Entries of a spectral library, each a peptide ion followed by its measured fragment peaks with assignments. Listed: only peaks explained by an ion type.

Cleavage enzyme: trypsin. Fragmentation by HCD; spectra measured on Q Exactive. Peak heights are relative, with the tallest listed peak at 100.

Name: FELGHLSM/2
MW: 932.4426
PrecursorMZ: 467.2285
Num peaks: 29
102.055 4 imm. E
104.053 2 imm. M
110.072 8 imm. H
120.081 100 imm. F
150.058 8 y(1)
167.093 2 internal GH-CO
195.088 8 internal GH
201.123 1 internal LS
223.155 1 internal HL-CO
237.091 6 y(2)
249.124 41 a(2)
251.151 6 internal HL
277.119 15 b(2)
308.172 30 internal LGH
338.182 1 internal HLS
395.205 3 internal GHLS
421.257 11 internal LGHL
437.215 5 internal ELGH
469.224 1 y(4)-H2O
487.234 5 y(4)
544.255 5 y(5)
556.288 2 a(5)
584.283 3 b(5)
639.326 3 y(6)-H2O
657.340 13 y(6)
669.370 2 a(6)
697.367 1 b(6)
768.370 5 y(7)-H2O
786.384 5 y(7)
Conf.: 99%

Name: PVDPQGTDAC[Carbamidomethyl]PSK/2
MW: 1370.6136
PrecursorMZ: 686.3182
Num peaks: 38
101.072 8 imm. Q
129.103 12 y(1)-H2O
130.086 4 y(1)-NH3
131.082 4 internal GT-CO
133.043 3 imm. C(cam)
147.113 9 y(1)
159.077 6 internal GT
169.134 79 a(2)
185.092 6 internal PS
197.129 32 b(2)
213.086 4 internal DP
226.119 9 internal PQ
234.146 5 y(2)
312.156 93 b(3)
313.189 3 y(3)-H2O
331.198 35 y(3)
341.147 3 internal DPQ
491.229 12 y(4)
521.732 3 y(10)-H2O++
522.228 7 y(10)-NH3++
530.741 39 y(10)++
537.268 6 b(5)
562.267 18 y(5)
588.253 12 y(11)++
677.296 12 y(6)
778.342 8 y(7)
810.367 5 b(8)
817.345 3 y(8)-H2O
835.362 39 y(8)
946.391 10 y(9)-NH3
963.422 8 y(9)
1041.436 6 b(10)
1042.457 9 y(10)-H2O
1043.448 3 y(10)-NH3
1060.474 100 y(10)
1158.475 4 y(11)-NH3
1175.501 43 y(11)
1274.570 8 y(12)
Conf.: 90%

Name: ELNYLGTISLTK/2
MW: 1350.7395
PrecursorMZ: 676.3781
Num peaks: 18
102.055 17 a(1)
129.103 17 y(1)-H2O
136.076 61 imm. Y
147.113 17 y(1)
215.139 64 a(2)
225.124 18 b(2)-H2O
243.134 21 b(2)
248.158 16 y(2)
339.167 47 b(3)-H2O
357.182 100 b(3)
448.279 19 y(4)
502.230 15 b(4)-H2O
616.306 91 b(5)-NH3
719.432 87 y(7)
832.517 56 y(8)
974.472 35 b(9)-NH3
995.580 17 y(9)
1109.627 24 y(10)
Conf.: 99%

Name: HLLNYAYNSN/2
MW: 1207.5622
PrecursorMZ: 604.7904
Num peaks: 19
110.072 42 imm. H
133.061 23 y(1)
136.076 100 imm. Y
202.083 22 y(2)-H2O
203.066 11 y(2)-NH3
220.094 19 y(2)
223.155 13 a(2)
251.150 18 b(2)
316.124 4 y(3)-H2O
317.109 9 y(3)-NH3
346.225 4 b(3)-H2O
364.234 3 b(3)
478.280 8 b(4)
623.322 3 b(5)-H2O
641.345 21 b(5)
695.343 4 b(6)-NH3
712.377 31 b(6)
875.444 10 b(7)
989.486 7 b(8)
Conf.: 99%